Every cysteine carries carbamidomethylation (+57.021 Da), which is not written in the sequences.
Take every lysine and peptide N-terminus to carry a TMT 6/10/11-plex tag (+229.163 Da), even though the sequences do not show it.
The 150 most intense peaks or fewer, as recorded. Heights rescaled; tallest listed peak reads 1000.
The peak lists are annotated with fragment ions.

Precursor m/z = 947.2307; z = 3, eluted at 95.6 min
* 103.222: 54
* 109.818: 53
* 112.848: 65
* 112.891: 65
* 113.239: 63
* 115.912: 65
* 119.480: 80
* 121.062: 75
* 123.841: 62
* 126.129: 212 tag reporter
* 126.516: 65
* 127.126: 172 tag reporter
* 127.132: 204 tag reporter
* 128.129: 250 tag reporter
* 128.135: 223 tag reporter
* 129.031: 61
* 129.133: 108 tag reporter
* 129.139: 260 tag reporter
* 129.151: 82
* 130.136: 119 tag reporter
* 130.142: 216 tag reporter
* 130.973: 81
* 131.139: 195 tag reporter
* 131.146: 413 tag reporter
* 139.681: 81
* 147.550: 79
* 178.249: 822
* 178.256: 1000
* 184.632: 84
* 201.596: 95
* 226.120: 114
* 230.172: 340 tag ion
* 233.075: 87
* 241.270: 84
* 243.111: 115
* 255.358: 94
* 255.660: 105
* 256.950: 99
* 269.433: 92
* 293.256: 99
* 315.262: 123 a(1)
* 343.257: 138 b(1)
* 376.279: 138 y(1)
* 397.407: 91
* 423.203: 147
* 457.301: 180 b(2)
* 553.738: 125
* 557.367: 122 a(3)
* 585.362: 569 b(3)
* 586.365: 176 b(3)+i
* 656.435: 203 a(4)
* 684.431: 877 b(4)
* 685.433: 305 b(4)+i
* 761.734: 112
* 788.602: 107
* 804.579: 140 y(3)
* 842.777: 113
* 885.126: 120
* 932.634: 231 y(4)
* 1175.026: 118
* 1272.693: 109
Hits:
1. INQVPQNTIEIADLEQAKK - probable
PTMs: only the fixed ones; Elemental formula: C117[13C]12H218N29[15N]3O38; Monoisotopic mass: 2838.6423 Da; Cleavages seen: 7 of 18; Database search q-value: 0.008; Source protein: Probable transcriptional regulatory protein Dhaf_3629 (Dhaf_3629, B8FQV9); Residues: 201-219; Organism: Desulfitobacterium hafniense

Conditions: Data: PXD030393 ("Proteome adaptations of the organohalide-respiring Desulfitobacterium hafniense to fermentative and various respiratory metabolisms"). Organism of origin: Desulfitobacterium hafniense DCB-2. Sample conditions: strain: DCB-2; material: cells; extract: OFF-Gel peptide fraction; fraction: 03. The proteins had been digested by trypsin. These are HCD spectra acquired on Orbitrap Fusion Lumos.